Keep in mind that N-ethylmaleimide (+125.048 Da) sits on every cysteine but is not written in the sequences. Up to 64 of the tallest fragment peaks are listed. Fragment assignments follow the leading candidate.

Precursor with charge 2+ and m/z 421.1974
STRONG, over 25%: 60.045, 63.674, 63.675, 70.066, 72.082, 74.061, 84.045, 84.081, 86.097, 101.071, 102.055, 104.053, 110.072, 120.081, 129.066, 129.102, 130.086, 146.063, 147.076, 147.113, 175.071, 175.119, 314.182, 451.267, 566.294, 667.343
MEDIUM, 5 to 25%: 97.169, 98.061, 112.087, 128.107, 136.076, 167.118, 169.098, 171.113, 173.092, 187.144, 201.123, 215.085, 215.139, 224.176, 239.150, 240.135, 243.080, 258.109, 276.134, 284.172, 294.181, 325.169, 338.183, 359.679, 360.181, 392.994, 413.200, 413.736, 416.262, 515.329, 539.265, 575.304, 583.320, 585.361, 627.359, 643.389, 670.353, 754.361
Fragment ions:
  147.113 y1
  294.181 y2
  539.265 y4
  754.361 y6
  175.071 b2
  129.102 y1-H2O
  130.086 y1-NH3
  60.045 a1
  147.076 a2
  84.045 immonium Q-NH3
  84.081 immonium K-NH3
  101.071 immonium Q
  104.053 immonium M
  120.081 immonium F
Candidates: {"SSQNMFK": 0.95}
Molecular formula: C35H56N10O12S
Calculated monoisotopic mass: 840.3800 Da
Precursor mass error: +0.3 ppm
Share of listed intensity explained: 37%
Protein: Enhancer of mRNA-decapping protein 4 homolog (Ge-1, Q9VKK1)
Protein's organism: Drosophila melanogaster
Precursor neutral mass: 840.380 Da
Stretches of unproven order: N4-M5

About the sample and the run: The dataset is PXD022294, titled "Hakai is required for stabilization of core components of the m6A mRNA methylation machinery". The sample was sourced from Drosophila melanogaster. Sample details: strain: S2R+; material: cells; genotype: control knockdown (lacZ dsRNA). Protein digestion was performed with trypsin. Instrument: Q Exactive Plus; fragmentation: HCD.